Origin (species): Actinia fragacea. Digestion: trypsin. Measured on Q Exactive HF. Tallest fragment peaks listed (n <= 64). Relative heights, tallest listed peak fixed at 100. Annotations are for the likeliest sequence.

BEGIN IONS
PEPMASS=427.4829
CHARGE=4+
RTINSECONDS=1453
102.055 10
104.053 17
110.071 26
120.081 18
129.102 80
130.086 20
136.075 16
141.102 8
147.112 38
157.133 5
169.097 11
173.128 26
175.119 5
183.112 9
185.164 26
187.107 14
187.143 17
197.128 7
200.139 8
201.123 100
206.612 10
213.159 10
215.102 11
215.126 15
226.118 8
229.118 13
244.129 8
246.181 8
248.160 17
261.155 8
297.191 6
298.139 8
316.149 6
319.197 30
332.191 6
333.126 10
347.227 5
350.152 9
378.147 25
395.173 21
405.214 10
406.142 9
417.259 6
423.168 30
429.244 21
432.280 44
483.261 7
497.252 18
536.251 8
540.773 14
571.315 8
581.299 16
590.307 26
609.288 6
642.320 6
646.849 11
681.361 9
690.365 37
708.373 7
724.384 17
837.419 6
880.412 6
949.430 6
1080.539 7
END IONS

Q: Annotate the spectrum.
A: 102.055 -> imm(E); 110.071 -> imm(H); 129.102 -> y1-H2O; 130.086 -> y1-NH3; 147.112 -> y1; 187.107 -> a2; 215.102 -> b2; 246.181 -> y2; 298.139 -> internal DLS-H2O; 316.149 -> internal DLS; 347.227 -> y3; 483.261 -> y8++; 540.773 -> y9++; 571.315 -> y5; 581.299 -> y10-H2O++; 590.307 -> y10++; 646.849 -> y11++; 681.361 -> y12-H2O++; 690.365 -> y12++; 708.373 -> y6; 724.384 -> b7-H2O; 837.419 -> y7; 1080.539 -> y9

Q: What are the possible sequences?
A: VDLSLVDKEHSHTVK (confidence 0.99)